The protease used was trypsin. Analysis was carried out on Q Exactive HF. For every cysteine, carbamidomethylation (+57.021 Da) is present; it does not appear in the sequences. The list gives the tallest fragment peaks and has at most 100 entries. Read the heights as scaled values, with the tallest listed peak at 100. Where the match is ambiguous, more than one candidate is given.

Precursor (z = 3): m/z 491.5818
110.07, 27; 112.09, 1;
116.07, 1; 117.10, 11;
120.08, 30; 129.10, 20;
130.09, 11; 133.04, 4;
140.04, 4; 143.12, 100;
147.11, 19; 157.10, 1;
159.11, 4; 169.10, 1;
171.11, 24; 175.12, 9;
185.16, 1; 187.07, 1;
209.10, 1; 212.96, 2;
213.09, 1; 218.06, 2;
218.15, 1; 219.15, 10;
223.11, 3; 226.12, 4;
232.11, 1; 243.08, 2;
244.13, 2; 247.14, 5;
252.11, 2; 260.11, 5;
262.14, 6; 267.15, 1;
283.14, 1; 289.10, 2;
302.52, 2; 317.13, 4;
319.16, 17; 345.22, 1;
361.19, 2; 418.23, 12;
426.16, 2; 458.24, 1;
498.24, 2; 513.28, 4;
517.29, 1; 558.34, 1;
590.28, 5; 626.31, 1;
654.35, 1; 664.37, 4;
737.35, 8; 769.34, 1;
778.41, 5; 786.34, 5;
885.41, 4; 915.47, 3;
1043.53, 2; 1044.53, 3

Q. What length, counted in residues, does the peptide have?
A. Residues: 14.

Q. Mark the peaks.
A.
mz,ion
147.11,y1
262.14,y2
319.16,y3
418.23,y4
517.29,y5
664.37,y6
778.41,y7
915.47,y8
458.24,y8^2+
1043.53,y10
171.11,b2
129.10,y1-H2O
130.09,y1-NH3
244.13,y2-H2O
143.12,a2
157.10,VG internal
209.10,AH internal
218.06,CG internal
219.15,FV-CO internal
232.11,VC-CO internal
247.14,FV internal
252.11,HN internal
260.11,VC internal
289.10,CGA internal
317.13,VCG internal
361.19,NFV internal
426.16,CGAH internal
498.24,HNFV internal
110.07,immonium H
120.08,immonium F
133.04,immonium C(cam)

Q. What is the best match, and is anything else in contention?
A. GIVCGAHNFVVGDK [almost certain, 99%]

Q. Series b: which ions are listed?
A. b2.

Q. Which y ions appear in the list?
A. y1, y2, y3, y4, y5, y6, y7, y8 and y10.

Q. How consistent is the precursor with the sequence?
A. The theoretical value, m/z 491.5820, yields a relative error of -0.4 ppm.

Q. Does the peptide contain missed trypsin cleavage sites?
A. There are none.